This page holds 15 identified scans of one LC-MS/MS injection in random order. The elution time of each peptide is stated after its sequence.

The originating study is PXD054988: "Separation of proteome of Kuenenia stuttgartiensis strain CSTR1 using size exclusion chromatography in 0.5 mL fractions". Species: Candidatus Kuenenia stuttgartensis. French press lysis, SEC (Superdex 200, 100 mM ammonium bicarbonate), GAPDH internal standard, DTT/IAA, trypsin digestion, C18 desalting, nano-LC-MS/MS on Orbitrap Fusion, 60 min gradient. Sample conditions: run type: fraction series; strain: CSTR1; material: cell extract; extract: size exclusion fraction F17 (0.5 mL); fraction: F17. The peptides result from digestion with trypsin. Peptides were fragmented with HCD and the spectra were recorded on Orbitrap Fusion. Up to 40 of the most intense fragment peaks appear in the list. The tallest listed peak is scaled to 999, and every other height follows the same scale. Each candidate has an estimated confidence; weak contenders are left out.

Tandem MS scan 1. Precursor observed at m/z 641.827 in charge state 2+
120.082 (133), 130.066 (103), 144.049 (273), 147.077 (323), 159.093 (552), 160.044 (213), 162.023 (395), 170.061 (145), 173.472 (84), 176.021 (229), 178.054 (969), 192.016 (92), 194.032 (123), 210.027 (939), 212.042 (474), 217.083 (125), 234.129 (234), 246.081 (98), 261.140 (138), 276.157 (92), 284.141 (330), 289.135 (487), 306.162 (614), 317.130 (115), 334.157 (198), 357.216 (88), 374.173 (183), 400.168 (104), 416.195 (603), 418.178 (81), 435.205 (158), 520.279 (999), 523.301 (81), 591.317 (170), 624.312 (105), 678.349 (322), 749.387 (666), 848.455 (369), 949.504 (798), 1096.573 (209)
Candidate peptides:
1. WFTVASAPFEK | secure, 99%
Marked peaks:
120.082 133 immonium F
130.066 103 unassigned
144.049 273 unassigned
147.077 323 unassigned
159.093 552 immonium W
160.044 213 unassigned
162.023 395 unassigned
170.061 145 unassigned
173.472 84 unassigned
176.021 229 unassigned
178.054 969 unassigned
192.016 92 unassigned
194.032 123 unassigned
210.027 939 unassigned
212.042 474 unassigned
217.083 125 unassigned
234.129 234 unassigned
246.081 98 unassigned
261.140 138 unassigned
276.157 92 y2
284.141 330 unassigned
289.135 487 unassigned
306.162 614 a2
317.130 115 unassigned
334.157 198 b2
357.216 88 unassigned
374.173 183 int PFE
400.168 104 unassigned
416.195 603 unassigned
418.178 81 unassigned
435.205 158 b3
520.279 999 y4
523.301 81 unassigned
591.317 170 y5
624.312 105 unassigned
678.349 322 y6
749.387 666 y7
848.455 369 y8
949.504 798 y9
1096.573 209 y10
Eluted at 27.7 min

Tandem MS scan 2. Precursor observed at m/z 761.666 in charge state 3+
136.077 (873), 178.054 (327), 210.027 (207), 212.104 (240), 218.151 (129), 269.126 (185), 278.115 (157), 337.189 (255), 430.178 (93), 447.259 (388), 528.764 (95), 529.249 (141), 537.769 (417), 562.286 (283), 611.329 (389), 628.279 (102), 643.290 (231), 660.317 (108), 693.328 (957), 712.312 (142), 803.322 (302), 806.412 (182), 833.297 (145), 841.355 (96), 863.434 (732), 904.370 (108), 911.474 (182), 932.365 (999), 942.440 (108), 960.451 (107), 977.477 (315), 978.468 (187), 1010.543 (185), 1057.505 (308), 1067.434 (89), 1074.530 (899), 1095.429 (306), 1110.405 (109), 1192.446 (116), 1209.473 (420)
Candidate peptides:
1. VPTAC(cam)GGC(cam)EYNPNGIMDTQAK | probable, 95%
Marked peaks:
136.077 873 immonium Y
178.054 327 unassigned
210.027 207 unassigned
212.104 240 int NP
218.151 129 y2
269.126 185 int PNG
278.115 157 int YN
337.189 255 unassigned
430.178 93 int PTAC(cam)
447.259 388 y4
528.764 95 y10-18^2+
529.249 141 b5
537.769 417 y10^2+
562.286 283 y5
611.329 389 unassigned
628.279 102 int PNGIMD
643.290 231 b7
660.317 108 unassigned
693.328 957 y6
712.312 142 unassigned
803.322 302 b8
806.412 182 y7
833.297 145 unassigned
841.355 96 unassigned
863.434 732 y8
904.370 108 a9
911.474 182 unassigned
932.365 999 b9
942.440 108 unassigned
960.451 107 y9-17
977.477 315 y9
978.468 187 unassigned
1010.543 185 unassigned
1057.505 308 y10-17
1067.434 89 a10
1074.530 899 y10
1095.429 306 b10
1110.405 109 unassigned
1192.446 116 b11-17
1209.473 420 b11
Eluted at 21.7 min

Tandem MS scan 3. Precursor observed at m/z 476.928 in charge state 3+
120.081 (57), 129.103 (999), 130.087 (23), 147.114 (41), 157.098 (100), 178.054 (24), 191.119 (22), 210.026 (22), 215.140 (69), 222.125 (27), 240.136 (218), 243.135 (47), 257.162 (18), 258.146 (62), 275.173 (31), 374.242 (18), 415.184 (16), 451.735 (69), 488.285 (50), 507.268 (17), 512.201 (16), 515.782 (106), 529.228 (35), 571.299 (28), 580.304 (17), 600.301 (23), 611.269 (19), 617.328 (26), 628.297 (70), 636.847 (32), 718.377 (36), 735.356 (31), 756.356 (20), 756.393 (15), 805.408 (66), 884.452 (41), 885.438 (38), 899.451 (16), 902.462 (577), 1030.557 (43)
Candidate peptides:
1. GVIEKPSTENVQK | secure, 99%
Marked peaks:
120.081 57 unassigned
129.103 999 a2
130.087 23 y1-17
147.114 41 y1
157.098 100 b2
178.054 24 unassigned
191.119 22 unassigned
210.026 22 unassigned
215.140 69 int IE-28
222.125 27 unassigned
240.136 218 unassigned
243.135 47 int IE
257.162 18 y2-18
258.146 62 y2-17
275.173 31 y2
374.242 18 y3
415.184 16 int PSTE
451.735 69 y8^2+
488.285 50 y4
507.268 17 y9-17^2+
512.201 16 unassigned
515.782 106 y9^2+
529.228 35 int PSTEN
571.299 28 y10-18^2+
580.304 17 y10^2+
600.301 23 y5-17
611.269 19 unassigned
617.328 26 y5
628.297 70 int PSTENV
636.847 32 y11^2+
718.377 36 y6
735.356 31 unassigned
756.356 20 unassigned
756.393 15 unassigned
805.408 66 y7
884.452 41 y8-18
885.438 38 y8-17
899.451 16 unassigned
902.462 577 y8
1030.557 43 y9
Eluted at 14.7 min

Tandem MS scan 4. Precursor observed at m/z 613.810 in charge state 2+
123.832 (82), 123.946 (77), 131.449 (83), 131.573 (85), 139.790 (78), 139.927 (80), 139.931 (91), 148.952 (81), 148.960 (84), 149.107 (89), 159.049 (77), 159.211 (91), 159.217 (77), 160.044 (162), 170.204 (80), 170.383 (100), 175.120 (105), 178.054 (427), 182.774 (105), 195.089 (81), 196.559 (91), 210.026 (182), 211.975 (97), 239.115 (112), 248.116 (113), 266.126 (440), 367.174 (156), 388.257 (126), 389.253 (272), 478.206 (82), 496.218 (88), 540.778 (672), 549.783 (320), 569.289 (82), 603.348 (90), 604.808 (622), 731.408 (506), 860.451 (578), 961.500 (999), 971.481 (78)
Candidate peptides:
1. AGHTEGAVDLTR | secure, 99%
Marked peaks:
123.832 82 unassigned
123.946 77 unassigned
131.449 83 unassigned
131.573 85 unassigned
139.790 78 unassigned
139.927 80 unassigned
139.931 91 unassigned
148.952 81 unassigned
148.960 84 unassigned
149.107 89 unassigned
159.049 77 unassigned
159.211 91 unassigned
159.217 77 unassigned
160.044 162 unassigned
170.204 80 unassigned
170.383 100 unassigned
175.120 105 y1
178.054 427 unassigned
182.774 105 unassigned
195.089 81 int GH
196.559 91 unassigned
210.026 182 unassigned
211.975 97 unassigned
239.115 112 int HT
248.116 113 b3-18
266.126 440 b3
367.174 156 b4
388.257 126 unassigned
389.253 272 y3
478.206 82 b5-18
496.218 88 b5
540.778 672 y10-18^2+
549.783 320 y10^2+
569.289 82 y11-18^2+
603.348 90 y5
604.808 622 parent-18^2+
731.408 506 y7
860.451 578 y8
961.500 999 y9
971.481 78 unassigned
Eluted at 15.0 min

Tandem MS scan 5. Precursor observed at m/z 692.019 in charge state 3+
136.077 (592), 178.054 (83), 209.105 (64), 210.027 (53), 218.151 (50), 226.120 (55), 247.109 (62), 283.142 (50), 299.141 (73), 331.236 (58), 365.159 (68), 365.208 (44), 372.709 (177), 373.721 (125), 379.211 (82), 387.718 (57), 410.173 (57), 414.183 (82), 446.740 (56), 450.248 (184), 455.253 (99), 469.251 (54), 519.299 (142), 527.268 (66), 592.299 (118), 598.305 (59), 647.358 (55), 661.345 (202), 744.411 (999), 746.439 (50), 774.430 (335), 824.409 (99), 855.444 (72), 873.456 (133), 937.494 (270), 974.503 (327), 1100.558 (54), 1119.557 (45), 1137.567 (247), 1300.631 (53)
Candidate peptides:
1. LQHAPNIYYTEPQGMLAK | secure, 99%
Marked peaks:
136.077 592 immonium Y
178.054 83 unassigned
209.105 64 int HA
210.027 53 unassigned
218.151 50 y2
226.120 55 int PQ
247.109 62 unassigned
283.142 50 int APN
299.141 73 unassigned
331.236 58 y3
365.159 68 unassigned
365.208 44 unassigned
372.709 177 y7^2+
373.721 125 unassigned
379.211 82 b3
387.718 57 b7^2+
410.173 57 unassigned
414.183 82 int PQGM
446.740 56 unassigned
450.248 184 b4
455.253 99 unassigned
469.251 54 b8^2+
519.299 142 y5
527.268 66 int PQGML
592.299 118 b10-18^2+
598.305 59 int PQGMLA
647.358 55 y6
661.345 202 b6
744.411 999 y7
746.439 50 a7
774.430 335 b7
824.409 99 unassigned
855.444 72 y8-18
873.456 133 y8
937.494 270 b8
974.503 327 y9
1100.558 54 b9
1119.557 45 y10-18
1137.567 247 y10
1300.631 53 y11
Eluted at 23.2 min

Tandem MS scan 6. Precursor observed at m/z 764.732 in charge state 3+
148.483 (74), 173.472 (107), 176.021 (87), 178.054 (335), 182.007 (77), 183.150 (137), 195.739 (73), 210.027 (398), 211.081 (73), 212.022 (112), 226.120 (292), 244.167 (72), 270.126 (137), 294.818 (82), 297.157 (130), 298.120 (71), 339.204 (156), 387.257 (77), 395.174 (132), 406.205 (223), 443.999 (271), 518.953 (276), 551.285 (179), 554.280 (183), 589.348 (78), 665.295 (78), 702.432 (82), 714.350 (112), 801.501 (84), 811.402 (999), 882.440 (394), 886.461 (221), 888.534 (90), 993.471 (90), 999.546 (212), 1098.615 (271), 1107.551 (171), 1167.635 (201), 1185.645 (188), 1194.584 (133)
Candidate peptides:
1. (pyro)-QWPIQLHLVSPQAPYFQEK | secure, 99%
Marked peaks:
148.483 74 unassigned
173.472 107 unassigned
176.021 87 unassigned
178.054 335 unassigned
182.007 77 unassigned
183.150 137 unassigned
195.739 73 unassigned
210.027 398 unassigned
211.081 73 unassigned
212.022 112 unassigned
226.120 292 int PQ
244.167 72 unassigned
270.126 137 a2
294.818 82 unassigned
297.157 130 int PQA
298.120 71 b2
339.204 156 int PIQ
387.257 77 unassigned
395.174 132 b3
406.205 223 y6^2+
443.999 271 unassigned
518.953 276 unassigned
551.285 179 y4
554.280 183 y9^2+
589.348 78 int PIQLH
665.295 78 int PYFQE
702.432 82 int PIQLHL
714.350 112 y5
801.501 84 unassigned
811.402 999 y6
882.440 394 y7
886.461 221 b7
888.534 90 unassigned
993.471 90 y8-17
999.546 212 b8
1098.615 271 b9
1107.551 171 y9
1167.635 201 b10-18
1185.645 188 b10
1194.584 133 y10
Eluted at 34.0 min

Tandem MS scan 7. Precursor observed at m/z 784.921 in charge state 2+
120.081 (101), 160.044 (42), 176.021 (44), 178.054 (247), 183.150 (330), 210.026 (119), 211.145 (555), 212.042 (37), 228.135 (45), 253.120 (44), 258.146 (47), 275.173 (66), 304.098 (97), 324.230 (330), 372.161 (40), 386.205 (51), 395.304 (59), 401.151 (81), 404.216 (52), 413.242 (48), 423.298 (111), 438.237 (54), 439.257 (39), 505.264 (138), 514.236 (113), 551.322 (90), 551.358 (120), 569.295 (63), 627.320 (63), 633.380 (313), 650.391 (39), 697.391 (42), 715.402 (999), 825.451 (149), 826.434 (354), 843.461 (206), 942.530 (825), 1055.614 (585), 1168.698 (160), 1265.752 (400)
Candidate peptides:
1. DGMPLIVQPLTEQK | secure, 99%
Marked peaks:
120.081 101 unassigned
160.044 42 unassigned
176.021 44 unassigned
178.054 247 unassigned
183.150 330 int PL-28
210.026 119 unassigned
211.145 555 int PL
212.042 37 unassigned
228.135 45 int VQ
253.120 44 unassigned
258.146 47 y2-17
275.173 66 y2
304.098 97 b3
324.230 330 int PLI
372.161 40 unassigned
386.205 51 y3-18
395.304 59 unassigned
401.151 81 b4
404.216 52 y3
413.242 48 unassigned
423.298 111 int PLIV
438.237 54 unassigned
439.257 39 unassigned
505.264 138 y4
514.236 113 b5
551.322 90 unassigned
551.358 120 int PLIVQ
569.295 63 int PLTEQ
627.320 63 b6
633.380 313 y11^2+
650.391 39 unassigned
697.391 42 y6-18
715.402 999 y6
825.451 149 y7-18
826.434 354 y7-17
843.461 206 y7
942.530 825 y8
1055.614 585 y9
1168.698 160 y10
1265.752 400 y11
Eluted at 28.6 min

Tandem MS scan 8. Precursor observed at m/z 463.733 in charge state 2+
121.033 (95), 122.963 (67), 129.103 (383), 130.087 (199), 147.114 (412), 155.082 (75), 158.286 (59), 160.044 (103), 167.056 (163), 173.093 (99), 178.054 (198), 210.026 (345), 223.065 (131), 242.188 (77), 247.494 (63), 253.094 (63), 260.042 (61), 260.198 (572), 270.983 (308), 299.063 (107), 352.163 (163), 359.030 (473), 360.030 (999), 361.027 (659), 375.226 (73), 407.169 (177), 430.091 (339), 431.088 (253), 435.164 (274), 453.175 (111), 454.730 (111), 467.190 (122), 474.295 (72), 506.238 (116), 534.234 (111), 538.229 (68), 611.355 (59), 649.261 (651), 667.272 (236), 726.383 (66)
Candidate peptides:
1. EADHVDLK | secure, 99%
Marked peaks:
121.033 95 unassigned
122.963 67 unassigned
129.103 383 y1-18
130.087 199 y1-17
147.114 412 y1
155.082 75 unassigned
158.286 59 unassigned
160.044 103 unassigned
167.056 163 unassigned
173.093 99 a2
178.054 198 unassigned
210.026 345 unassigned
223.065 131 unassigned
242.188 77 y2-18
247.494 63 unassigned
253.094 63 unassigned
260.042 61 unassigned
260.198 572 y2
270.983 308 unassigned
299.063 107 unassigned
352.163 163 int DHV
359.030 473 unassigned
360.030 999 unassigned
361.027 659 unassigned
375.226 73 y3
407.169 177 unassigned
430.091 339 unassigned
431.088 253 unassigned
435.164 274 b4-18
453.175 111 b4
454.730 111 parent-18^2+
467.190 122 int DHVD
474.295 72 y4
506.238 116 unassigned
534.234 111 b5-18
538.229 68 unassigned
611.355 59 y5
649.261 651 b6-18
667.272 236 b6
726.383 66 y6
Eluted at 12.9 min

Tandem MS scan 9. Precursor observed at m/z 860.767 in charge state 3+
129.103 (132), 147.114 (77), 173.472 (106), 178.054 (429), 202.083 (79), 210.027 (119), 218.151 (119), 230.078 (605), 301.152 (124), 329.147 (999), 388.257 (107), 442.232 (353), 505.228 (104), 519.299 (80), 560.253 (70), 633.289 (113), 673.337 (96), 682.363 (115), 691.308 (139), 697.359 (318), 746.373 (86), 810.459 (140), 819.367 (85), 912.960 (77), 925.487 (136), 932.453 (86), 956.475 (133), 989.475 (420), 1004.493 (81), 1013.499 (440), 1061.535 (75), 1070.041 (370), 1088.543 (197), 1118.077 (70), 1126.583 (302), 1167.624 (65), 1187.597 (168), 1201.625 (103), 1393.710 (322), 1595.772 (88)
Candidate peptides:
1. NDVLINSTKSDPEELDKYMGIAK | secure, 99%
Marked peaks:
129.103 132 y1-18
147.114 77 y1
173.472 106 unassigned
178.054 429 unassigned
202.083 79 a2
210.027 119 unassigned
218.151 119 y2
230.078 605 b2
301.152 124 a3
329.147 999 b3
388.257 107 y4
442.232 353 b4
505.228 104 unassigned
519.299 80 y5
560.253 70 unassigned
633.289 113 unassigned
673.337 96 unassigned
682.363 115 y6
691.308 139 unassigned
697.359 318 y12^2+
746.373 86 unassigned
810.459 140 y7
819.367 85 unassigned
912.960 77 y16^2+
925.487 136 y8
932.453 86 unassigned
956.475 133 y17^2+
989.475 420 unassigned
1004.493 81 y18-18^2+
1013.499 440 y18^2+
1061.535 75 y19-17^2+
1070.041 370 y19^2+
1088.543 197 unassigned
1118.077 70 y20-17^2+
1126.583 302 y20^2+
1167.624 65 y10
1187.597 168 b11
1201.625 103 unassigned
1393.710 322 y12
1595.772 88 y14
Eluted at 25.6 min

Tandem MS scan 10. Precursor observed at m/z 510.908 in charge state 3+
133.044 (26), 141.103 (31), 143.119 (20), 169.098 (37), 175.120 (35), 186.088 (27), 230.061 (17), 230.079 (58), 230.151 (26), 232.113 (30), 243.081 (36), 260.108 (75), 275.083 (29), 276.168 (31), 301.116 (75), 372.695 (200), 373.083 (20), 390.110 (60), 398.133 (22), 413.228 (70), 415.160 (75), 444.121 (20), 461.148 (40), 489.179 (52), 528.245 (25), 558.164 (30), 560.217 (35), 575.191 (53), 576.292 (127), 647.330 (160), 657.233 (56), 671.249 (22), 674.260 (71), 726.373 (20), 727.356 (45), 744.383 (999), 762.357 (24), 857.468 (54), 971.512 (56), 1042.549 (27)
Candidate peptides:
1. VC(cam)NDANIPAYHTR | secure, 99%
Marked peaks:
133.044 26 immonium C(cam)
141.103 31 int PA-28
143.119 20 unassigned
169.098 37 int PA
175.120 35 y1
186.088 27 int AN
230.061 17 unassigned
230.079 58 int ND
230.151 26 unassigned
232.113 30 a2
243.081 36 unassigned
260.108 75 b2
275.083 29 int C(cam)N
276.168 31 y2
301.116 75 int NDA
372.695 200 y6^2+
373.083 20 unassigned
390.110 60 int C(cam)ND
398.133 22 unassigned
413.228 70 y3
415.160 75 int NDAN
444.121 20 unassigned
461.148 40 int C(cam)NDA
489.179 52 b4
528.245 25 unassigned
558.164 30 unassigned
560.217 35 b5
575.191 53 unassigned
576.292 127 y4
647.330 160 y5
657.233 56 b6-17
671.249 22 unassigned
674.260 71 b6
726.373 20 y6-18
727.356 45 y6-17
744.383 999 y6
762.357 24 unassigned
857.468 54 y7
971.512 56 y8
1042.549 27 y9
Eluted at 16.0 min

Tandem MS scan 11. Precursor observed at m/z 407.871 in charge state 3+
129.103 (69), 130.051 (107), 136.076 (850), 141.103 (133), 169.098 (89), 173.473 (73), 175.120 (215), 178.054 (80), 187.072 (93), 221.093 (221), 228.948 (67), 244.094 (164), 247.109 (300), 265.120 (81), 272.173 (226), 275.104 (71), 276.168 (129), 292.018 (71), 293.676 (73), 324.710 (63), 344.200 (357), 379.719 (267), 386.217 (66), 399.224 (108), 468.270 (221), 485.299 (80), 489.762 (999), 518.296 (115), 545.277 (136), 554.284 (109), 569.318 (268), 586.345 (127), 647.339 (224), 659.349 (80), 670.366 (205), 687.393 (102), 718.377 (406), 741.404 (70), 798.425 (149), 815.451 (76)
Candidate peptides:
1. GGEYGATTGRPR | secure, 99%
Marked peaks:
129.103 69 unassigned
130.051 107 unassigned
136.076 850 immonium Y
141.103 133 unassigned
169.098 89 unassigned
173.473 73 unassigned
175.120 215 y1
178.054 80 unassigned
187.072 93 int GE
221.093 221 int YG
228.948 67 unassigned
244.094 164 b3
247.109 300 unassigned
265.120 81 unassigned
272.173 226 y2
275.104 71 unassigned
276.168 129 unassigned
292.018 71 unassigned
293.676 73 y5^2+
324.710 63 unassigned
344.200 357 y6^2+
379.719 267 y7^2+
386.217 66 unassigned
399.224 108 y8-18^2+
468.270 221 y4-17
485.299 80 y4
489.762 999 y9^2+
518.296 115 unassigned
545.277 136 y10-18^2+
554.284 109 y10^2+
569.318 268 y5-17
586.345 127 y5
647.339 224 unassigned
659.349 80 unassigned
670.366 205 y6-17
687.393 102 y6
718.377 406 unassigned
741.404 70 y7-17
798.425 149 y8-17
815.451 76 y8
Eluted at 13.0 min

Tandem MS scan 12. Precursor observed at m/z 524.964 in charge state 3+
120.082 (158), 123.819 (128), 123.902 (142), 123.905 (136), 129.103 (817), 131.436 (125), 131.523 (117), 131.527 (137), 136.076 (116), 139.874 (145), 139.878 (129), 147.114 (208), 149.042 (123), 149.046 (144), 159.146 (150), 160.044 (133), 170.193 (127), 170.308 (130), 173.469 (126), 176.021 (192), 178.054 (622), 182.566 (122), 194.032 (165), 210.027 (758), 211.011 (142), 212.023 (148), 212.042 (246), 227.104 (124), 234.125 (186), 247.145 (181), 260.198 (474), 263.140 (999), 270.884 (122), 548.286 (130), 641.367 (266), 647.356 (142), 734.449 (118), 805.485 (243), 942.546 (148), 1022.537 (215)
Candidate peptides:
1. KYPELHAVIFDLK | secure, 99%
Marked peaks:
120.082 158 immonium F
123.819 128 unassigned
123.902 142 unassigned
123.905 136 unassigned
129.103 817 y1-18
131.436 125 unassigned
131.523 117 unassigned
131.527 137 unassigned
136.076 116 immonium Y
139.874 145 unassigned
139.878 129 unassigned
147.114 208 y1
149.042 123 unassigned
149.046 144 unassigned
159.146 150 unassigned
160.044 133 unassigned
170.193 127 unassigned
170.308 130 unassigned
173.469 126 unassigned
176.021 192 unassigned
178.054 622 unassigned
182.566 122 unassigned
194.032 165 unassigned
210.027 758 unassigned
211.011 142 unassigned
212.023 148 unassigned
212.042 246 unassigned
227.104 124 unassigned
234.125 186 unassigned
247.145 181 unassigned
260.198 474 y2
263.140 999 unassigned
270.884 122 unassigned
548.286 130 unassigned
641.367 266 y11^2+
647.356 142 unassigned
734.449 118 y6
805.485 243 y7
942.546 148 y8
1022.537 215 unassigned
Eluted at 28.9 min

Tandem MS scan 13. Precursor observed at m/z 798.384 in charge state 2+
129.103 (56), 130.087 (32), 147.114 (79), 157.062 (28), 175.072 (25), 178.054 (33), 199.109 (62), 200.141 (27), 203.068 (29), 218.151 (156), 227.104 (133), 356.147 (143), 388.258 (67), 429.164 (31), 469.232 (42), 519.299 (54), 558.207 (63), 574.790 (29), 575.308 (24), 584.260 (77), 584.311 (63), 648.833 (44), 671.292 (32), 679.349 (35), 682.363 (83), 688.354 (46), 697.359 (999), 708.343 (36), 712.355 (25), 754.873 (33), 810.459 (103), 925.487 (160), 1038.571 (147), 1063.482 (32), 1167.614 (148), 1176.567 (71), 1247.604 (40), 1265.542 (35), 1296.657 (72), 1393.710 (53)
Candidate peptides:
1. SDPEELDKYMGIAK | secure, 99%
Marked peaks:
129.103 56 y1-18
130.087 32 y1-17
147.114 79 y1
157.062 28 unassigned
175.072 25 a2
178.054 33 unassigned
199.109 62 int PE-28
200.141 27 y2-18
203.068 29 b2
218.151 156 y2
227.104 133 int PE
356.147 143 int PEE
388.258 67 y4
429.164 31 b4
469.232 42 int PEEL
519.299 54 y5
558.207 63 b5
574.790 29 unassigned
575.308 24 y10-18^2+
584.260 77 int PEELD
584.311 63 y10^2+
648.833 44 y11^2+
671.292 32 b6
679.349 35 unassigned
682.363 83 y6
688.354 46 y12-18^2+
697.359 999 y12^2+
708.343 36 unassigned
712.355 25 int PEELDK
754.873 33 y13^2+
810.459 103 y7
925.487 160 y8
1038.571 147 y9
1063.482 32 unassigned
1167.614 148 y10
1176.567 71 unassigned
1247.604 40 unassigned
1265.542 35 b11
1296.657 72 y11
1393.710 53 y12
Eluted at 23.3 min

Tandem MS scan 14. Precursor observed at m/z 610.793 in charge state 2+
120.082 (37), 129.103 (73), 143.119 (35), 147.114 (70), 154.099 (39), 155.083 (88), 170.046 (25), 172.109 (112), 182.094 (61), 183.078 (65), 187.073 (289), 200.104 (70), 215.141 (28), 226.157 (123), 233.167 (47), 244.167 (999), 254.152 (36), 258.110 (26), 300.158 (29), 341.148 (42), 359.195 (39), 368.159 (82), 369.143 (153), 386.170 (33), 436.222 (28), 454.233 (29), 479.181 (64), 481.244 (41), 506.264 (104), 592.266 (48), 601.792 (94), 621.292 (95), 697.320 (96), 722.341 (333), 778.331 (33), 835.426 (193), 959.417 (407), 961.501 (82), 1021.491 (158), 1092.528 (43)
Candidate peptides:
1. QAGEITDFDPK | secure, 99%
Marked peaks:
120.082 37 immonium F
129.103 73 y1-18
143.119 35 unassigned
147.114 70 y1
154.099 39 unassigned
155.083 88 unassigned
170.046 25 unassigned
172.109 112 a2
182.094 61 b2-18
183.078 65 b2-17
187.073 289 int GE
200.104 70 b2
215.141 28 int IT
226.157 123 y2-18
233.167 47 unassigned
244.167 999 y2
254.152 36 unassigned
258.110 26 int AGE
300.158 29 int GEI
341.148 42 unassigned
359.195 39 y3
368.159 82 b4-18
369.143 153 b4-17
386.170 33 b4
436.222 28 unassigned
454.233 29 unassigned
479.181 64 int TDFD
481.244 41 b5-18
506.264 104 y4
592.266 48 unassigned
601.792 94 parent-18^2+
621.292 95 y5
697.320 96 b7-18
722.341 333 y6
778.331 33 unassigned
835.426 193 y7
959.417 407 b9-18
961.501 82 unassigned
1021.491 158 y9
1092.528 43 y10
Eluted at 20.2 min

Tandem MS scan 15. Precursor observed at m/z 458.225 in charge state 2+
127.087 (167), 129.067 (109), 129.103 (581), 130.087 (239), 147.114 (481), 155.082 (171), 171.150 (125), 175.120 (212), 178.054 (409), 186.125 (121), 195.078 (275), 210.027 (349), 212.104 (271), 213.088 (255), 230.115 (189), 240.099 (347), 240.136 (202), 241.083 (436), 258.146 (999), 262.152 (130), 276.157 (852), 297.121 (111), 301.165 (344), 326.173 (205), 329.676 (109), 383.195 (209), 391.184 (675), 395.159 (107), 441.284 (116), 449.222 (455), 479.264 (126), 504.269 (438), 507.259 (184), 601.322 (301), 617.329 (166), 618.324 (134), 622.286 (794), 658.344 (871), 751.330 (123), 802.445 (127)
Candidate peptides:
1. QEGPLDEK | secure, 99%
Marked peaks:
127.087 167 int GP-28
129.067 109 unassigned
129.103 581 y1-18
130.087 239 y1-17
147.114 481 y1
155.082 171 int GP
171.150 125 unassigned
175.120 212 unassigned
178.054 409 unassigned
186.125 121 unassigned
195.078 275 unassigned
210.027 349 unassigned
212.104 271 unassigned
213.088 255 unassigned
230.115 189 a2
240.099 347 b2-18
240.136 202 unassigned
241.083 436 b2-17
258.146 999 y2-18
262.152 130 unassigned
276.157 852 y2
297.121 111 b3-18
301.165 344 y5^2+
326.173 205 int PLD
329.676 109 y6^2+
383.195 209 int GPLD
391.184 675 y3
395.159 107 b4-17
441.284 116 unassigned
449.222 455 parent-18^2+
479.264 126 unassigned
504.269 438 y4
507.259 184 b5-18
601.322 301 y5
617.329 166 unassigned
618.324 134 unassigned
622.286 794 b6-18
658.344 871 y6
751.330 123 b7-18
802.445 127 unassigned
Eluted at 13.7 min